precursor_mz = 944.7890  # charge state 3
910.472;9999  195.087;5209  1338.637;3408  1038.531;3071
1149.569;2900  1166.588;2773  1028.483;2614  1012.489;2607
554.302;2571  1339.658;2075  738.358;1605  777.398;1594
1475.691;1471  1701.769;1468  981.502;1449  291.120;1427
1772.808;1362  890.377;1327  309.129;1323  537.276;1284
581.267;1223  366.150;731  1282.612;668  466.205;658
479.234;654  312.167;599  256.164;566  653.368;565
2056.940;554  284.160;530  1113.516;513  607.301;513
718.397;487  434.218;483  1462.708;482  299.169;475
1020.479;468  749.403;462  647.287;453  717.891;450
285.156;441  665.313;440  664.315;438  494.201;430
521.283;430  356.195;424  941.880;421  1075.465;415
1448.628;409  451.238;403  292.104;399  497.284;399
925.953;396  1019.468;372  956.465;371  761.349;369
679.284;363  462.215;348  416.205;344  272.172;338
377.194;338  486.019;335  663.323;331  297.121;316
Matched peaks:
910.472  y10
195.087  b2
1338.637  y15
1038.531  y12
1149.569  y13-NH3
1166.588  y13
1028.483  y22 2+
554.302  y6
777.398  b8
1701.769  y18
981.502  y11
291.120  b3-H2O
1772.808  y19
309.129  b3
537.276  y6-NH3
366.150  b4
479.234  b5
312.167  y3-NH3
653.368  y7
284.160  GLP[+15.9949] internal
607.301  b6
299.169  GLQ internal
749.403  a8
647.287  b7-NH3
285.156  NGL internal
664.315  b7
451.238  a5
292.104  b3-NH3
497.284  y5
1019.468  y22-H2O 2+
462.215  b5-NH3
272.172  y2
Suggested sequence: GHNGLQGLP[+15.9949]GIAGH[+15.9949]H[+15.9949]GDQGAP[+15.9949]GSVGPAGPR
ID confidence: 40%
Alternative assignments: other - 60%
Measured neutral mass: 2831.345 Da

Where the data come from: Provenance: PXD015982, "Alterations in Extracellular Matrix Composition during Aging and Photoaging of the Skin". Species of origin: Homo sapiens. Enzyme used for proteolysis: trypsin. Fragmentation by HCD; spectra measured on LTQ Orbitrap Velos.